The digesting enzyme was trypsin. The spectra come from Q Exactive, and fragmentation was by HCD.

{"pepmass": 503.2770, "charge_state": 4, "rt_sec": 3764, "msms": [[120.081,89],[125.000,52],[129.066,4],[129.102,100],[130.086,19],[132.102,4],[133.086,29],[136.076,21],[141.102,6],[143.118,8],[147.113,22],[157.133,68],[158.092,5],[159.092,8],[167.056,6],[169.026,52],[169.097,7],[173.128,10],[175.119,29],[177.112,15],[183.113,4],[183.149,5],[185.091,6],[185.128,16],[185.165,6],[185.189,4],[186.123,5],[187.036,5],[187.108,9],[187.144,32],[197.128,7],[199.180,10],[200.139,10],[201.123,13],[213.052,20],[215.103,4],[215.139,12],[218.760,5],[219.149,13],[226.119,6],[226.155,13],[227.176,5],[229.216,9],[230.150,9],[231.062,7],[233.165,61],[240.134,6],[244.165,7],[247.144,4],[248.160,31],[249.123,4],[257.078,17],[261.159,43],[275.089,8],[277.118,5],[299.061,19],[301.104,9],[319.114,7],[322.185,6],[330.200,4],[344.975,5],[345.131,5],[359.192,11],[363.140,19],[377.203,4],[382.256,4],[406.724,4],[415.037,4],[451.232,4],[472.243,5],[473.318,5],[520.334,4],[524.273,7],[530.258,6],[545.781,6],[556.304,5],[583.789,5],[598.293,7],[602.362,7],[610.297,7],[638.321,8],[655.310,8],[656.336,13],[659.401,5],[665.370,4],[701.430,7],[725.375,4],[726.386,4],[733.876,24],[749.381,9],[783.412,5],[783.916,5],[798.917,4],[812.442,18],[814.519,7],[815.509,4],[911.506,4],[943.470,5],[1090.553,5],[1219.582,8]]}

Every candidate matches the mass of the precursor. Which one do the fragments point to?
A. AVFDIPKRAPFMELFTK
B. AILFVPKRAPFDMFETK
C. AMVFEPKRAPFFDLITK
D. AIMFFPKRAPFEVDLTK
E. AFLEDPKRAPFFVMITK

Result: B, AILFVPKRAPFDMFETK. Matched b and y ions: 2 for A, 8 for B, 2 for C, 4 for D and 2 for E.

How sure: very strong
Fragment matches:
147.113 y1
248.160 y2
377.203 y3
524.273 y4
655.310 y5
733.876 y12++
783.412 y13++
185.128 b2
129.102 y1-H2O
130.086 y1-NH3
230.150 y2-H2O
359.192 y3-H2O
157.133 a2
382.256 int. PKR
120.081 F immonium
783.916 y13++ isotope